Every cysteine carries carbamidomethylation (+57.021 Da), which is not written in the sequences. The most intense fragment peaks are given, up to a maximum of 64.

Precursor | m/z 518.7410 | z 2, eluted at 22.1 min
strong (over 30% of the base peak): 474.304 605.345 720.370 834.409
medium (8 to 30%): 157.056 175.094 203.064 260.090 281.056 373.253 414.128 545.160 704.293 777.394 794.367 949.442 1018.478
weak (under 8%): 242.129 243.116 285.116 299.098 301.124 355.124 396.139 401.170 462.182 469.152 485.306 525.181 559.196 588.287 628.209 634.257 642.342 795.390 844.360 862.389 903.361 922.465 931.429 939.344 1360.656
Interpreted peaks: 373.253: y3 +VVR, 474.304: y4 +T, 605.345: y5 +M, 720.370: y6 +D, 777.394: y7 +G, 834.409: y8 +G, 949.442: y9 +D, 203.064: b2 +SD, 260.090: b3 +G, 931.429: y9-H2O, 299.098: b4-H2O, 414.128: b5-H2O, 545.160: b6-H2O, 844.360: b9-H2O
Sequence: SDGGDMTVVR (prob. 0.99)
Modified residues: none
Calculated monoisotopic mass: 1035.4655 Da
Explained intensity: 62%
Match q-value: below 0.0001
Species: Mus musculus
Residues the ladder does not order: V8-R10

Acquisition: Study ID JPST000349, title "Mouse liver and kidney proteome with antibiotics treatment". Source species: Mus musculus. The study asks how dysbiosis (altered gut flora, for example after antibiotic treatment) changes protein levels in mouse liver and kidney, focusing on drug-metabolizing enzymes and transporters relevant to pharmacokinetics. Liver and kidney membrane fractions (crude and plasma membrane), digested and analysed on a TripleTOF 5600 in information-dependent acquisition mode. Experimental condition: material: kidney. Protease used: trypsin. Measured on TripleTOF 5600.